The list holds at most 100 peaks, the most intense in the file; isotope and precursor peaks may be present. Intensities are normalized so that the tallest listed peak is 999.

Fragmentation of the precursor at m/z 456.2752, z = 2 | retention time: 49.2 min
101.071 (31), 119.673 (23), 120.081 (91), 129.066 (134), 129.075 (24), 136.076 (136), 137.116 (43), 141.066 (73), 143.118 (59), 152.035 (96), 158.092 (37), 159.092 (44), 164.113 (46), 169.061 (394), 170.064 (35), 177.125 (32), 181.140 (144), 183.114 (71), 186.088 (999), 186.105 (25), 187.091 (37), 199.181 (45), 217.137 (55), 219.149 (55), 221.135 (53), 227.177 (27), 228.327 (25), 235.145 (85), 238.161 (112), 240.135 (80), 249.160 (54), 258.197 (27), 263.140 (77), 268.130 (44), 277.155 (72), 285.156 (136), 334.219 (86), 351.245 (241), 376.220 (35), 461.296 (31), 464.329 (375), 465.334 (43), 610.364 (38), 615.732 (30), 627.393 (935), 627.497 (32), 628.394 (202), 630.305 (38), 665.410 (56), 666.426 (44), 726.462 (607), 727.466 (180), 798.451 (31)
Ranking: {"GQVYILGR(+6)": "very strong, 99%"}
Mods: a heavy SILAC label on R8 | Chemical formula: C35[13C]6H68N12O11 | Precursor mass error: +2.9 ppm | Matched intensity: 81% | Backbone bonds with an ion: 6 of 7 | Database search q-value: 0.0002 | Source protein: Argininosuccinate synthase (ASS1, P00966) | Organism: Homo sapiens | Order taken from the database: G1-Q2
Peak labels:
186.088 → b2
627.393 → y5
726.462 → y6
169.061 → b2-NH3
464.329 → y4
351.245 → y3
628.394 → y5 13C
727.466 → y6 13C
181.140 → y1
285.156 → b3
136.076 → Y immonium
238.161 → y2
334.219 → y3-NH3
235.145 → int. VY-CO
263.140 → int. VY
277.155 → int. YI
249.160 → int. YI-CO
221.135 → y2-NH3
164.113 → y1-NH3
199.181 → int. IL-CO
268.130 → b3-NH3
465.334 → y4 13C
610.364 → y5-NH3
158.092 → a2
187.091 → b2 13C
170.064 → b2-NH3 13C
101.071 → Q immonium
227.177 → int. IL

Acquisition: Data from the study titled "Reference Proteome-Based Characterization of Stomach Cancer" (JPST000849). The specimen is from Homo sapiens. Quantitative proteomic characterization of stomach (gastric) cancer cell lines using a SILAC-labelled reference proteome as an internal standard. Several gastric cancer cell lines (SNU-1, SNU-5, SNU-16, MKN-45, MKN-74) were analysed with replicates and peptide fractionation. Recorded for this sample: strain: MKN-74; material: cells; health: stomach cancer; fraction: fraction 7. The digesting enzyme was trypsin. How were the spectra acquired? On Q Exactive, using HCD.